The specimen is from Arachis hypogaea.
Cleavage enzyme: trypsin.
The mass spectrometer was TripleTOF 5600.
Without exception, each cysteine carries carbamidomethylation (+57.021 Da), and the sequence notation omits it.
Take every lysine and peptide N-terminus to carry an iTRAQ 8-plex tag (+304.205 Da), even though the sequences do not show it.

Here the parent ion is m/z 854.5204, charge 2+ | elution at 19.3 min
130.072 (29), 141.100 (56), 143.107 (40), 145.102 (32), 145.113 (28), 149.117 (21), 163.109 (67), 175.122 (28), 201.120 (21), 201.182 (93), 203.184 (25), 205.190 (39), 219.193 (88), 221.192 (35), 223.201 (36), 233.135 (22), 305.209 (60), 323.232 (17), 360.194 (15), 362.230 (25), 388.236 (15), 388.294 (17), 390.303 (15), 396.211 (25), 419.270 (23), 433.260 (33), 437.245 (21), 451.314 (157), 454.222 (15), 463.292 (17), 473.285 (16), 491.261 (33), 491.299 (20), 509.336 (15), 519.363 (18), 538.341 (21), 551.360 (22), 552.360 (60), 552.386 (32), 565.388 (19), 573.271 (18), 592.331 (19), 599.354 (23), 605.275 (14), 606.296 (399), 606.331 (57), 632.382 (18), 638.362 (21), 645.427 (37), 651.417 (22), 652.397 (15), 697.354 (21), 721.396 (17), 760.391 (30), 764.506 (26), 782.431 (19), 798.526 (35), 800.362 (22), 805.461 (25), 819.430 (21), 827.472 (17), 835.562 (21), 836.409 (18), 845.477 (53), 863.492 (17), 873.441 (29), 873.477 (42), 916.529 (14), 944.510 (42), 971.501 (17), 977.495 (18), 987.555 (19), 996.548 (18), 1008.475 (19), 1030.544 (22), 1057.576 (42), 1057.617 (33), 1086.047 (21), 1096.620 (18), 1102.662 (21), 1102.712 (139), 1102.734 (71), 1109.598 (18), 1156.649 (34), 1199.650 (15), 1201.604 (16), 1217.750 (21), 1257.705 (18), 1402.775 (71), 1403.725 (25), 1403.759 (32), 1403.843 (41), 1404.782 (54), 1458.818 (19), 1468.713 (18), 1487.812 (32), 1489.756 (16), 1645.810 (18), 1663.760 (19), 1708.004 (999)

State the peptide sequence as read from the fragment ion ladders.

Neutral precursor mass: 1707.026 Da, from m/z 854.5204 at charge 2+.

We read the y series from the C-terminus, starting from water plus a proton (19.018):
y1 451.314: +432.296 = K(+304.21)
y2 552.360: +101.046 = T
y4 764.506: +212.146 = a gap, perhaps L/I + V
y5 835.562: +71.056 = A
y? 1102.712: +267.150 = a gap, left open
y? 1217.750: +115.038 = D
How far from the last y ion to MH+? 490.28 = a gap, perhaps W, or A + D, or E + G, after taking off the terminal +304.21

Series: b; read from: N-terminus; start: a proton (1.007):
b1 362.230: +361.223 = G with the terminal +304.21
b3 606.296: +244.066 = a gap, perhaps D + E
b? 944.510: +338.214 = a gap, left open
b? 1057.576: +113.066 = L/I
b? 1156.649: +99.073 = V
b? 1257.705: +101.056 = T
Mass difference, last b ion to MH+ minus H2O: 432.32 = K(+304.21)

Joining the ladders at b 362.230 and y 1217.750: 129.06 = E

Reading, N- to C-terminus: GED{267.150}ALVTK (unresolved stretches are given as masses). Any L could be I.

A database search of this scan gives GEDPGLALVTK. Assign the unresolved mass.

PGL weighs 267.158, for the gap of 267.150.
Whole peptide: calculated 1707.003 Da, measured 1707.026.

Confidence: 99%
Ion assignments: 305.209: whole tag, 362.230: b1, 451.314: y1, 552.360: y2, 606.296: b3, 760.391: b5, 764.506: y4, 835.562: y5, 873.477: b6, 944.510: b7, 1057.576: b8, 1102.712: y8, 1156.649: b9, 1217.750: y9, 1257.705: b10, 1708.004: prec